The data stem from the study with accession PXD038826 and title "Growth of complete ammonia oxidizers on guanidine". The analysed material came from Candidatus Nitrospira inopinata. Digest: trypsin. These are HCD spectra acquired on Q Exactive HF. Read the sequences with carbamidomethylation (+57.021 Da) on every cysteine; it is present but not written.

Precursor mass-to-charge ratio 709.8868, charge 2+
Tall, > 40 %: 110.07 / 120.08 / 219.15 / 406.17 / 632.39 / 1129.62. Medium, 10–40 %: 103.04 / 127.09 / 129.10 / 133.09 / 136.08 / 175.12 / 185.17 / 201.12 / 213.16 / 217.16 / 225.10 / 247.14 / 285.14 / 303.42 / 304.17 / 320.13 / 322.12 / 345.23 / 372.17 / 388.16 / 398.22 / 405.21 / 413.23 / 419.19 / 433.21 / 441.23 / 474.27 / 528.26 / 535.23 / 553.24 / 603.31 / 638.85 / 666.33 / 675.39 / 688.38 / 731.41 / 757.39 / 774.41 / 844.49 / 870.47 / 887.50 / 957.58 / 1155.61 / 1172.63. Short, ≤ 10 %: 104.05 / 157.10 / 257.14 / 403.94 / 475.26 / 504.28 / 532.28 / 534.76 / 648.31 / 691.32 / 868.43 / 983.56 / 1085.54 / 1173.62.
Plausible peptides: {"VFGDIIK[+43.0058]EEGLR": "90%"}
Elemental formula: C63H103N17O20
Precursor error: +1.8 ppm
Matched intensity: 39%
Cleavages seen: 9 of 11
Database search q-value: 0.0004
Protein: Glutamate synthase [NADPH] large chain (gltB, A0A0S4KWY8)
Protein positions: 113-124
Neutral mass: 1417.759 Da
Order taken from the database: V1-F2, G10-L11
Interpreted peaks: imm F at 120.08, y1 at 175.12, a2 at 219.15, b2 at 247.14, b3 at 304.17, int. FGD at 320.13, y3 at 345.23, b4 at 419.19, int. FGDI at 433.21, y4 at 474.27, a5 at 504.28, b5 at 532.28, y5 at 603.31, y6-NH3 at 757.39, y6 at 774.41, y7-NH3 at 870.47, y7 at 887.50, y8-NH3 at 983.56, y10-NH3 at 1155.61, y10 at 1172.63